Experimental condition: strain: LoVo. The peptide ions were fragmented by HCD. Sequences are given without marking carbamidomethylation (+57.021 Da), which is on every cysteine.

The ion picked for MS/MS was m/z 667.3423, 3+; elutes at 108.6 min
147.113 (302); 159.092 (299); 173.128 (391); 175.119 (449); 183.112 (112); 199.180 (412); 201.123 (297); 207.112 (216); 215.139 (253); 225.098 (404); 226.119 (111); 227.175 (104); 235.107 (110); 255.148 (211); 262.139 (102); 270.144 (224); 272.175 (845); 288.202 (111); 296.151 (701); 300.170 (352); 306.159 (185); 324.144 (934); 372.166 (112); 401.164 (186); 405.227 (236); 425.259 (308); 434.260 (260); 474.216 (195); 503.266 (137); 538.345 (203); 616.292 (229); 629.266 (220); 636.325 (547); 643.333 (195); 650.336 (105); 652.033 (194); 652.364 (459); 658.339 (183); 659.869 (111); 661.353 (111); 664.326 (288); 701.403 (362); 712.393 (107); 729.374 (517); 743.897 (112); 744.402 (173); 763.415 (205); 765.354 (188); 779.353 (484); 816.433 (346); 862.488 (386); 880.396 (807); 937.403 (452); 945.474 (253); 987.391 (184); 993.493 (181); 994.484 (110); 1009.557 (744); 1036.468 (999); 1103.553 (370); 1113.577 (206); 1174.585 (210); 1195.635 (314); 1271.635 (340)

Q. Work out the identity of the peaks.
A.
mz,ion
175.12,y1
288.20,y2
425.26,y3
538.35,y4
701.40,y5
816.43,y6
945.47,y7
1103.55,y9
1174.59,y10
1271.64,y11
636.33,y11^2
616.29,b6
729.37,b7
255.15,b3-H2O
226.12,internal PAG
401.16,internal GDDL

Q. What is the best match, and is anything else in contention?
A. SKGDDLLPAGTEDYIHIR
Assignment confidence: 0.99
Probable co-eluting peptide: HWFVLTDSSLK, charge 2, m/z 666.85; its peaks: y1 147.11, b2 324.14, y4 434.26, y6 650.34, y7 763.42, y8 862.49, y9 1009.56, y10 1195.64